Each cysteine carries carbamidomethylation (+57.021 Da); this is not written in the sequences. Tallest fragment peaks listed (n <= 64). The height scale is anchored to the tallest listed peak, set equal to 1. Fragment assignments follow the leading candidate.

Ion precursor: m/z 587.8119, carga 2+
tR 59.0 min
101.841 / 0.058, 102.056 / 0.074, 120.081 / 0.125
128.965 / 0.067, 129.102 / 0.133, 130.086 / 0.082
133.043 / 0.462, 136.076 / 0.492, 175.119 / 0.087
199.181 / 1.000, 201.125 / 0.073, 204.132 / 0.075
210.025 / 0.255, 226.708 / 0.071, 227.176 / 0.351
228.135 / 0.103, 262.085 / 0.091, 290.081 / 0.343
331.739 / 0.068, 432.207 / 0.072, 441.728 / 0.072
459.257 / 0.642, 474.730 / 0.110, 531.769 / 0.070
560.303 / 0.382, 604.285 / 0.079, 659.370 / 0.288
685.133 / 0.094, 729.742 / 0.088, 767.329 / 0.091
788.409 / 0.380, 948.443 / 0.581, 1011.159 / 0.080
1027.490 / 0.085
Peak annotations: 102.056: imm(E), 129.102: y1-H2O+, 130.086: y1-NH3+, 133.043: imm(C(cam)), 199.181: a2+, 204.132: y2+, 227.176: b2+, 262.085: internal CE-CO, 290.081: internal CE, 459.257: y5+, 474.730: y9++, 560.303: y6+, 659.370: y7+, 788.409: y8+, 948.443: y9+
Putative IDs:
- LLCEVTPASGK, probability 0.99
Modified residues: only the fixed ones | Molecular formula: C50H87N13O17S | Error: +2.5 ppm | Bond coverage: 6 of 10 | Organism: Mus musculus

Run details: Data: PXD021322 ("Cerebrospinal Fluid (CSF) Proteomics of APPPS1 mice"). The biological source of the sample is Mus musculus. Experimental condition: material: cerebrospinal fluid; time: adult. Cleaved with trypsin. Tandem mass spectra were obtained on Q Exactive by means of HCD fragmentation.